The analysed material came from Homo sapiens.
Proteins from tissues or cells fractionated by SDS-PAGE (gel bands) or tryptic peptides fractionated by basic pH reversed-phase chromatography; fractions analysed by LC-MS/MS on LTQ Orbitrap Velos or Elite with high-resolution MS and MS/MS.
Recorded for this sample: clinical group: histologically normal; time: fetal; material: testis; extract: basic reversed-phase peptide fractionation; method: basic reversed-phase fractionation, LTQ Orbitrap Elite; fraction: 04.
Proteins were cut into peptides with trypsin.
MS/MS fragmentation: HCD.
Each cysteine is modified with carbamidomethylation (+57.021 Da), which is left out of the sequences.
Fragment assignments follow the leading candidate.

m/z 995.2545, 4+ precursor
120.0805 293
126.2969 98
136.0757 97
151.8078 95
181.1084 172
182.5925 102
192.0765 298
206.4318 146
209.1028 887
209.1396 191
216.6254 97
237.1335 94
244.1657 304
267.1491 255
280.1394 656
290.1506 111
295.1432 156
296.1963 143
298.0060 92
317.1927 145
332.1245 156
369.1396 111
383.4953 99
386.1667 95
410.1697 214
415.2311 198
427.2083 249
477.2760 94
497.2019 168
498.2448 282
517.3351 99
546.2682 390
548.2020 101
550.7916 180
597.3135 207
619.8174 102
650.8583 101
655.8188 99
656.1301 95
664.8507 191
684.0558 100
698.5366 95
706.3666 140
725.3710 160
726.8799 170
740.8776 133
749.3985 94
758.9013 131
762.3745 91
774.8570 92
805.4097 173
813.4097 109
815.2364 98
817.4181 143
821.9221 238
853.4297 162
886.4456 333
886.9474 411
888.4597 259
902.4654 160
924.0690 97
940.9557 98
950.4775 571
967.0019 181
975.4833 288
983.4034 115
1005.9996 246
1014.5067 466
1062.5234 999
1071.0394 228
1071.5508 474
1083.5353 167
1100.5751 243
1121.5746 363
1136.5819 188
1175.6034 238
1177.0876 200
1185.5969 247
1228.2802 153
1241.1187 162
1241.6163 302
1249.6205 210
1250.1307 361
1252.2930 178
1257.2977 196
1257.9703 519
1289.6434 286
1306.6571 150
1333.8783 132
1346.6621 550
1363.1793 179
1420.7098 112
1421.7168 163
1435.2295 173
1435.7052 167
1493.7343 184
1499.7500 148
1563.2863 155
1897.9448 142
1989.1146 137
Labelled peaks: 317.1927 = y3 +AAR, 1100.5751 = y10, 550.7916 = y10^2, 664.8507 = y12^2 +LD, 821.9221 = y15^2 +QSV, 886.4456 = y16^2 +E, 950.4775 = y17^2 +Q, 1014.5067 = y18^2 +Q, 1071.0394 = y19^2 +L, 1121.5746 = y20^2 +T, 1185.5969 = y21^2 +Q, 1249.6205 = y22^2 +Q, 1563.2863 = y27^2, 1257.2977 = y33^3, 209.1028 = b2 +AH, 280.1394 = b3 +A, 427.2083 = b4 +F, 498.2448 = b5 +A, 597.3135 = b6 +V, 725.3710 = b7 +Q, 853.4297 = b8 +Q, 619.8174 = b11^2 +KEQ, 740.8776 = b13^2 +EL, 813.4097 = y15-NH3^2, 1005.9996 = y18-NH3^2, 1062.5234 = y19-NH3^2, 1177.0876 = y21-NH3^2, 1241.1187 = y22-NH3^2, 290.1506 = b6-H2O^2, 967.0019 = b17-H2O^2, 181.1084 = a2, 386.1667 = internal QQE, 120.0805 = F immonium, 886.9474 = y16^2+i, 1241.6163 = y22-NH3^2+i, 1250.1307 = y22^2+i
What it could be:
1. AHAFAVQQKEQELQQTLQQEQSVLDQLRGEAEAAR (very strong, 99%)
Error: -2.6 ppm; Organism: Homo sapiens; Precursor neutral mass: 3976.989 Da; Order taken from the database: A1-H2, K9-Q11, E12-L13, Q21-V23, L24-D25, Q26-E32, A33-R35